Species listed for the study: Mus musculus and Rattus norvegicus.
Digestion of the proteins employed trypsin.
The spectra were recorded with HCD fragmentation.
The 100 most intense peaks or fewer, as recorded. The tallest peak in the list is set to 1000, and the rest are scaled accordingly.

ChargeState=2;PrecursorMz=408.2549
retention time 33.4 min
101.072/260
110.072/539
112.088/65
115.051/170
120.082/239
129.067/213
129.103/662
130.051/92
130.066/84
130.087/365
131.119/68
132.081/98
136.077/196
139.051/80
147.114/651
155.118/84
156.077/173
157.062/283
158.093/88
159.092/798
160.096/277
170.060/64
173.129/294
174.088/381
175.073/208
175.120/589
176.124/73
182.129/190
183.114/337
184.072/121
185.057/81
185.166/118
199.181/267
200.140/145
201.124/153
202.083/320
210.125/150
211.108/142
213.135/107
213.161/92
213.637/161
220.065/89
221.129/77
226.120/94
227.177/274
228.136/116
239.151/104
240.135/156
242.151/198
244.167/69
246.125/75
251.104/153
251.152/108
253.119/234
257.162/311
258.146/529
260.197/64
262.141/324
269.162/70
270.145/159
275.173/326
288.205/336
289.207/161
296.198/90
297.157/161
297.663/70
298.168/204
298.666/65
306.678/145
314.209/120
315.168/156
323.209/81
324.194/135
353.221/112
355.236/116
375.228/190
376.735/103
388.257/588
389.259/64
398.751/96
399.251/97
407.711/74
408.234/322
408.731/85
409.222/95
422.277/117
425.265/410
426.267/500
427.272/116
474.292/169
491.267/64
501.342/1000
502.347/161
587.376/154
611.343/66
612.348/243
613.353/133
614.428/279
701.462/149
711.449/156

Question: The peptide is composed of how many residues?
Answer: 7 amino acid residues.

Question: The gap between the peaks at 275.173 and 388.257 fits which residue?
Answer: The observed gap, 113.084, agrees with the residue mass of leucine or isoleucine (L/I), 113.084.

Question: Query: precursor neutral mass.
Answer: 814.495 Da, found by subtracting 1.00728 from the m/z and multiplying the difference by 2.

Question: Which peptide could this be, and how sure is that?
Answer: NSILLQK
Probability: 99%
Competing matches: -

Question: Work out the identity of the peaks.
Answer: 101.072 is immonium Q; 129.103 is y1-H2O; 130.087 is y1-NH3; 147.114 is y1; 174.088 is a2; 184.072 is b2-H2O; 185.057 is b2-NH3; 202.083 is b2; 257.162 is y2-H2O; 258.146 is y2-NH3; 275.173 is y2; 296.198 is internal SIL-H2O; 297.157 is b3-H2O; 314.209 is internal SIL; 315.168 is b3; 355.236 is internal LLQ; 388.257 is y3; 389.259 is y3 iso1; 399.251 is parent-H2O^2+; 501.342 is y4; 502.347 is y4 iso1; 614.428 is y5; 701.462 is y6

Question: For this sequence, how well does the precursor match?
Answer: Referenced to the computed m/z of 408.2529, the error is +4.9 ppm.